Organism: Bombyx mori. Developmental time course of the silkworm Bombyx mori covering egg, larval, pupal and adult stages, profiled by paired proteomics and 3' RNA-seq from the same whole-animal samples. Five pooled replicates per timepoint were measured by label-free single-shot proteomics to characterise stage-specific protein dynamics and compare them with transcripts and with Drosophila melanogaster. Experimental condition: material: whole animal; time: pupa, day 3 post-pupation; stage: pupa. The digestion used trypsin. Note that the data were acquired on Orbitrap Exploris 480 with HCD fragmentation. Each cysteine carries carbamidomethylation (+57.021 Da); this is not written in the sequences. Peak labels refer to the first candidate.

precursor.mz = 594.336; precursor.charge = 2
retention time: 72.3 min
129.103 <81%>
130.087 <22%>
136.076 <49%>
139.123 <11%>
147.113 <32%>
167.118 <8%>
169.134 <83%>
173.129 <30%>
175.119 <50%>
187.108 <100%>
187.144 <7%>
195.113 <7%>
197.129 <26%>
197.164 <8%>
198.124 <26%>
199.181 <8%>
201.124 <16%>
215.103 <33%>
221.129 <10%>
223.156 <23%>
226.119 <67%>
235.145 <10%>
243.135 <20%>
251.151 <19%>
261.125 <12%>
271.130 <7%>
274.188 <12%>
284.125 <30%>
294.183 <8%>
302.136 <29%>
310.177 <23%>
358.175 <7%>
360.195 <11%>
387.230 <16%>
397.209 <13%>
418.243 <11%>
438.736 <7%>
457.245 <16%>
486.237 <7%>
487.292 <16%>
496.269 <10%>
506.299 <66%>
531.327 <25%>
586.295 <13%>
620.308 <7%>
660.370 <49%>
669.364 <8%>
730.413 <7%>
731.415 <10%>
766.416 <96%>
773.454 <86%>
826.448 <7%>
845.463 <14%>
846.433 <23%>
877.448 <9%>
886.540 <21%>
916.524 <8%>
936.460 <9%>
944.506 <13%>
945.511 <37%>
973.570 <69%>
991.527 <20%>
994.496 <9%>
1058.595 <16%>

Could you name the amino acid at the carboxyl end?
R = arginine.

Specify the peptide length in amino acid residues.
10 residues long.

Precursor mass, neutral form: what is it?
(m/z − 1.00728) × 2 = 1186.657 Da.

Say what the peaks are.
175.119 -> y1+ | 418.243 -> y3+ | 531.327 -> y4+ | 660.370 -> y5+ | 773.454 -> y6+ | 387.230 -> y6++ | 886.540 -> y7+ | 973.570 -> y8+ | 487.292 -> y8++ | 215.103 -> b2+ | 302.136 -> b3+ | 284.125 -> b3-H2O+ | 397.209 -> b4-H2O+ | 187.108 -> a2+

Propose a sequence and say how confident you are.
DVSILELKDR
Conf.: confident

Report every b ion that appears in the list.
b2 and b3.

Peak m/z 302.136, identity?
m/z 302.136 is identified as b3+, representing the first 3 residues (DVS), charge 1+.

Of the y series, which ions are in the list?
y1, y3, y4, y5, y6, y7 and y8.

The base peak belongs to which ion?
That peak, m/z 187.108, is a2+: the first 2 residues (DV), charge 1+, minus CO.